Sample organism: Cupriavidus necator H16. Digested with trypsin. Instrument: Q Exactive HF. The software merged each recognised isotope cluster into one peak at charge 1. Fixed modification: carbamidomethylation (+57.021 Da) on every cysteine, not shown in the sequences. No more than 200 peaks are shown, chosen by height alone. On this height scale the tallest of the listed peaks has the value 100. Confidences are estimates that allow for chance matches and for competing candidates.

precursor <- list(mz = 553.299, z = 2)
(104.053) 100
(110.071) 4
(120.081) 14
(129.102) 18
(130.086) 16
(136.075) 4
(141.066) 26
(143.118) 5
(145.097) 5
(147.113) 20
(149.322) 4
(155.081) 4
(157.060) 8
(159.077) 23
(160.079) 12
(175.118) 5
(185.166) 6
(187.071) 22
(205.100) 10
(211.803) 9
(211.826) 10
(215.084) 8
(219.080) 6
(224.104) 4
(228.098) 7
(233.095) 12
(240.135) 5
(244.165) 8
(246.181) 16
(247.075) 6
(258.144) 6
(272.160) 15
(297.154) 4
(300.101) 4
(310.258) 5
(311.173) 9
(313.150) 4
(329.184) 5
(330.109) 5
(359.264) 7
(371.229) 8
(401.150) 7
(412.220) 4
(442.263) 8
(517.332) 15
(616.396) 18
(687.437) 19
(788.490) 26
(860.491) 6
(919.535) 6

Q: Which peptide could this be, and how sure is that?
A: ADMTAVSALVK
Estimated probability: 99%
Also possible: none

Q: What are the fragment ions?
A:
  104.053 M immonium
  788.490 y8
  159.077 a2
  187.071 b2
  147.113 y1
  687.437 y7
  129.102 y1-H2O
  616.396 y6
  246.181 y2
  130.086 y1-NH3
  517.332 y5
  272.160 int(TAV)
  233.095 int(MT)
  205.100 int(MT-CO)
  371.229 int(VSAL)
  215.084 int(MT-H2O)
  401.150 b4-H2O
  359.264 y3
  258.144 int(AVS)
  219.080 int(DM-CO)
  247.075 int(DM)
  919.535 y9
  240.135 int(AVS-H2O)
  329.184 int(AVSA)
  300.101 b3-H2O